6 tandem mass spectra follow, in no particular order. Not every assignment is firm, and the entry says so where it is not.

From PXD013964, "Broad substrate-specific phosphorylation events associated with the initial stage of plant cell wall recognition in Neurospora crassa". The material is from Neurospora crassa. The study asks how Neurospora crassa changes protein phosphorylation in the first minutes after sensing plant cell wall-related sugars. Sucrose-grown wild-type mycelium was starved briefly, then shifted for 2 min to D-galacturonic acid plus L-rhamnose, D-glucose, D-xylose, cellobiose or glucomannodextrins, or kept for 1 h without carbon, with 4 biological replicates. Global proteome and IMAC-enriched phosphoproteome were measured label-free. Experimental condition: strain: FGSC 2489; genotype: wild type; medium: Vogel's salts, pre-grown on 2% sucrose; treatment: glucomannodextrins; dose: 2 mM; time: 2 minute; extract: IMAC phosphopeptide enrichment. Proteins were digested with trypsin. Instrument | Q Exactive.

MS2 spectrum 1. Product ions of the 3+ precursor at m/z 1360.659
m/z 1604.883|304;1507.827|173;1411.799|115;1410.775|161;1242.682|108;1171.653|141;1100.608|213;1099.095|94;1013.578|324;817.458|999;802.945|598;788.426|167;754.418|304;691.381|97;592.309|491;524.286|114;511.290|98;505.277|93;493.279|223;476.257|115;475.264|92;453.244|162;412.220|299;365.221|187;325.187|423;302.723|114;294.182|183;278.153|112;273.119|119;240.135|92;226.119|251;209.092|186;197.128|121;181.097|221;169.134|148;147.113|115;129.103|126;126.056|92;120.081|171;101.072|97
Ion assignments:
147.113,y1 +K
294.182,y2 +F
365.221,y3 +A
493.279,y4 +Q
817.458,y7 +PQV
1013.578,y9 +PV
1100.608,y10 +S
1171.653,y11 +A
1242.682,y12 +A
1410.775,y14 +PA
1507.827,y15 +P
754.418,y15++
1604.883,y16 +P
802.945,y16++
129.103,y1-H2O
475.264,y4-H2O
169.134,int VP-CO
197.128,int VP
226.119,int PQ
240.135,int PAA
273.119,int SGQ
325.187,int PVQ
412.220,int PSLN
453.244,int PQVQ
505.277,int PPPAAA
511.290,int PSLNV
524.286,int PQVQA
101.072,Imm-Q
120.081,Imm-F
Putative peptide: SM(+15.99)SGQSFDDVFGPSLNVPVQS(+79.97)PTPPPAAASPVPQVQAFK with an M+2 precursor (confidence 0.40); SM(+15.99)SGQS(+79.97)FDDVFGPSLNVPVQSPTPPPAAASPVPQVQAFK with an M+2 precursor (confidence 0.20); SM(+15.99)S(+79.97)GQSFDDVFGPSLNVPVQSPTPPPAAASPVPQVQAFK with an M+2 precursor (confidence 0.15); S(+79.97)M(+15.99)SGQSFDDVFGPSLNVPVQSPTPPPAAASPVPQVQAFK with an M+2 precursor (confidence 0.05); something unlisted (confidence 0.20)

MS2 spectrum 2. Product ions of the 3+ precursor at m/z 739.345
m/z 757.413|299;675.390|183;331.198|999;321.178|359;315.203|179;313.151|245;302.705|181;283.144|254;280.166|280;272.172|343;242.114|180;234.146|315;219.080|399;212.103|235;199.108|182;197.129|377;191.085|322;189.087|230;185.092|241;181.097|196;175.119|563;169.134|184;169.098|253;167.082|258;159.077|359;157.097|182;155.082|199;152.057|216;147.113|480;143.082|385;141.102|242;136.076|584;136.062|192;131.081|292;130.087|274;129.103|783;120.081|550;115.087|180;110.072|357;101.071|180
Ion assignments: nothing assigned
Putative peptide: no reliable match

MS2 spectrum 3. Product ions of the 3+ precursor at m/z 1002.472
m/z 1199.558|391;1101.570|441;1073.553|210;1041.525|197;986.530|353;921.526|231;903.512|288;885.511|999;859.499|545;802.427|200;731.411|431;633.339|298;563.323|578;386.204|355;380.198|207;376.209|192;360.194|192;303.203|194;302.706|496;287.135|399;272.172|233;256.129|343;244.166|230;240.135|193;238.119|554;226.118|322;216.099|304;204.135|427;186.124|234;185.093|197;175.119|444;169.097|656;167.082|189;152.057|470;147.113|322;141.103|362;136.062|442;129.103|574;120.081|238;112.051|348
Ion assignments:
147.113,y1 +K
204.135,y2 +G
303.203,y3 +V
563.323,y5 +PY
731.411,y7 +PA
986.530,y10 +PAS
1073.553,y11 +S
216.099,b3 +ASG
287.135,b4 +A
386.204,b5 +V
129.103,y1-H2O
186.124,y2-H2O
238.119,int PAS-H2O
240.135,int APA
256.129,int PAS
360.194,int PYV
Putative peptide: ASGAVVGSGTN(+0.98)S(+79.97)PAPASPAAAESPASPAPYVGK with an M+1 precursor (confidence 0.40); ASGAVVGSGTNS(+79.97)PAPASPAAAESPASPAPYVGK with an M+2 precursor (confidence 0.25); ASGAVVGSGTNSPAPAS(+79.97)PAAAESPASPAPYVGK with an M+2 precursor (confidence 0.10); ASGAVVGSGTNSPAPASPAAAES(+79.97)PASPAPYVGK with an M+2 precursor (confidence 0.05); something unlisted (confidence 0.20)

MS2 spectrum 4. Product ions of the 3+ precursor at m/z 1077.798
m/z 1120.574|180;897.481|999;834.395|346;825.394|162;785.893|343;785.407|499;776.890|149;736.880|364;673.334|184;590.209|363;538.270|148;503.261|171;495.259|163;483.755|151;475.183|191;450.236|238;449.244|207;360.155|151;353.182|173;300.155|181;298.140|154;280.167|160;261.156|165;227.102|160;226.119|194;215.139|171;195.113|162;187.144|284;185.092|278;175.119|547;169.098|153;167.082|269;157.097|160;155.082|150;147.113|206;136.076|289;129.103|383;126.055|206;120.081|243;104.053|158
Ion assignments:
147.113,y1 +K
261.156,y2 +N
185.092,b2 +PS
129.103,y1-H2O
167.082,b2-H2O
157.097,a2
Putative peptide: PSWPNQNQNQGQGQT(+79.97)NSAQRDPNNNNNK with an M+1 precursor (confidence 0.40); something unlisted (confidence 0.60)

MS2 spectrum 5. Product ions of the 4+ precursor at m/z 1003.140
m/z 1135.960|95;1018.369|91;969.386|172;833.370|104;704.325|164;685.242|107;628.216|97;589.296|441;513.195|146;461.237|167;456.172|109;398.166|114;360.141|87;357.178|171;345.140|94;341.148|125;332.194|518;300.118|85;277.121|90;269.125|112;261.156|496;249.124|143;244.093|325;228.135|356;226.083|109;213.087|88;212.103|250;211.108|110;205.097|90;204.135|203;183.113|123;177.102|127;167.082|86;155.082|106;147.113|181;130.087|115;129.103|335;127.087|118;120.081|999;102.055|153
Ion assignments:
102.055,a1
345.140,a3
120.081,Imm-F
Putative peptide: EQDFGNFQPC(+57.02)SAEM(+15.99)ERMWQERADY(+79.97)GHFFY(+79.97)R with an M+2 precursor (confidence 0.15); EQDFGNFQPC(+57.02)SAEMERM(+15.99)WQERADY(+79.97)GHFFY(+79.97)R with an M+2 precursor (confidence 0.10); EQDFGN(+0.98)FQPC(+57.02)SAEM(+15.99)ERMWQERADY(+79.97)GHFFY(+79.97)R with an M+1 precursor (confidence 0.05); something unlisted (confidence 0.70)

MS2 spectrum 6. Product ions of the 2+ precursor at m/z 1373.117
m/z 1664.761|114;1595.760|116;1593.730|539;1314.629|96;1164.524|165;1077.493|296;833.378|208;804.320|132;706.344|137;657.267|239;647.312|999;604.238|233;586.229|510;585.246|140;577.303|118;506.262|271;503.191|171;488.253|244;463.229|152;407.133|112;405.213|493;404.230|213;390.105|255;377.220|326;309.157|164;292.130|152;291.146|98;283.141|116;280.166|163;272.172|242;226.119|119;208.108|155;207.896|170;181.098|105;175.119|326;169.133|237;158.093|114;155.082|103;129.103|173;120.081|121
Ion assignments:
175.119,y1 +R
463.229,y5
647.312,y7 +PS
833.378,y9 +GE
1077.493,y11 +PF
1164.524,y12 +S
1593.730,y17
1664.761,y18 +A
226.119,b2 +QP
407.133,b3 +T(+79.97)
158.093,y1-NH3
208.108,b2-H2O
309.157,b3-H3PO4
390.105,b3-NH3
503.191,b4-NH3
604.238,b5-NH3
804.320,b7-NH3
155.082,int PG
283.141,int APGG
120.081,Imm-F
Putative peptide: QPT(+79.97)ITAESTAAPGGAFSPFGEPSGSGSR with an M+1 precursor (confidence 0.90)
Formula: C114H175N32O45P | Monoisotopic mass: 2743.2127 Da